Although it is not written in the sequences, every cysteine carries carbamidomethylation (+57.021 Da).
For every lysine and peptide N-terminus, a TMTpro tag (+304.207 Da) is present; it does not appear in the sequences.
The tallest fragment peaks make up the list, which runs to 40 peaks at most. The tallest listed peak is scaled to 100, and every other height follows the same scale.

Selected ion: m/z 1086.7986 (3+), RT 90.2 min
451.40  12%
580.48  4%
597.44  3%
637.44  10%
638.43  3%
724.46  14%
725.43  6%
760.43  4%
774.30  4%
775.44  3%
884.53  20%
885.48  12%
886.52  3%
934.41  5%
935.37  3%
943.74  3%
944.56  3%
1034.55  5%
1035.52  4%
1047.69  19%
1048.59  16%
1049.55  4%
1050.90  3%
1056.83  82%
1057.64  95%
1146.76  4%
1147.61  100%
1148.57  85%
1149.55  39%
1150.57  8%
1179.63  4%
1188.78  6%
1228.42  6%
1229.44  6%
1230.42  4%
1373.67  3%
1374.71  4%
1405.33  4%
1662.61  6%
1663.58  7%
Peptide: YEYCNIPECEEECMYCSGEK
Reliability: 99%
PTMs: only the fixed ones | Elemental formula: C124[13C]14H206N28[15N]4O48S5 | Share of listed intensity explained: 64% | Bond coverage: 10 of 19 | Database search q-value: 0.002 | Protein match: Plasminogen (Plg, Q01177) | Position in protein: 173-192 | Species: Rattus norvegicus | Stretches of unproven order: Y1-E2, C4-N5, P7-E8, C9-Y15
Peaks accounted for:
451.40  12% y1+
580.48  4% y2+
597.44  3% b2+
637.44  10% y3+
638.43  3% y3+ isotope
724.46  14% y4+
725.43  6% y4+ isotope
760.43  4% b3+
774.30  4% ?
775.44  3% ?
884.53  20% y5+
885.48  12% y5+ isotope
886.52  3% ?
934.41  5% y12-H2O++
935.37  3% ?
943.74  3% y12++
944.56  3% ?
1034.55  5% b5+
1035.52  4% b5+ isotope
1047.69  19% y6+ or y14-H2O++
1048.59  16% ?
1049.55  4% ?
1050.90  3% ?
1056.83  82% y14++
1057.64  95% ?
1146.76  4% ?
1147.61  100% b6+
1148.57  85% b6+ isotope
1149.55  39% ?
1150.57  8% ?
1179.63  4% ?
1188.78  6% ?
1228.42  6% ?
1229.44  6% ?
1230.42  4% ?
1373.67  3% b8+
1374.71  4% b8+ isotope
1405.33  4% ?
1662.61  6% ?
1663.58  7% ?

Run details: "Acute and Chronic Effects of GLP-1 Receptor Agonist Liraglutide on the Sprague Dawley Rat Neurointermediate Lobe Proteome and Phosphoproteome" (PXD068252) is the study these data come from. The sample was sourced from Rattus norvegicus. Conditions of this sample: material: neurointermediate lobe of pituitary; strain: Sprague Dawley; fraction: 10. Proteins were cut into peptides with trypsin. The mass spectrometer used was Orbitrap Fusion Lumos, with CID as the fragmentation method. Low-resolution MS/MS; allow 0.5 m/z on fragment masses.